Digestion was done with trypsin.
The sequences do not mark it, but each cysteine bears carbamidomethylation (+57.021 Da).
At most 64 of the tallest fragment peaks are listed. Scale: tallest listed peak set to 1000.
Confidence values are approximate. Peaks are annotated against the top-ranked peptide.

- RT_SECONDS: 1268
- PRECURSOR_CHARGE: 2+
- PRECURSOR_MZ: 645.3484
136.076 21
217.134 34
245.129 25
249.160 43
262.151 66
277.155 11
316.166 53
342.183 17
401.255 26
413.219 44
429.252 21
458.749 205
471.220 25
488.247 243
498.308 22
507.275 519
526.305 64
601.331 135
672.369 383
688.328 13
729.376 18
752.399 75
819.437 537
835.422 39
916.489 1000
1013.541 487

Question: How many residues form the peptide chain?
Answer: It has 11 residues.

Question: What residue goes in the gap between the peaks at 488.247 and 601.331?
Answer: Taking the difference yields 113.084, in agreement with leucine or isoleucine (L/I), residue mass 113.084.

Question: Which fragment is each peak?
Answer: Imm-Y at 136.076, int PF-CO at 217.134, int PF at 245.129, a2 at 249.160, y2 at 262.151, b2 at 277.155, int PFA at 316.166, int PPF at 342.183, int PPFA at 413.219, int PFAL at 429.252, y8^2 at 458.749, y4-NH3 at 471.220, y4 at 488.247, y9^2 at 507.275, int PPFAL at 526.305, y5 at 601.331, y6 at 672.369, y7 at 819.437, y8 at 916.489, y9 at 1013.541

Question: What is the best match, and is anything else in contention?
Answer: YLPPFALPESR (99%)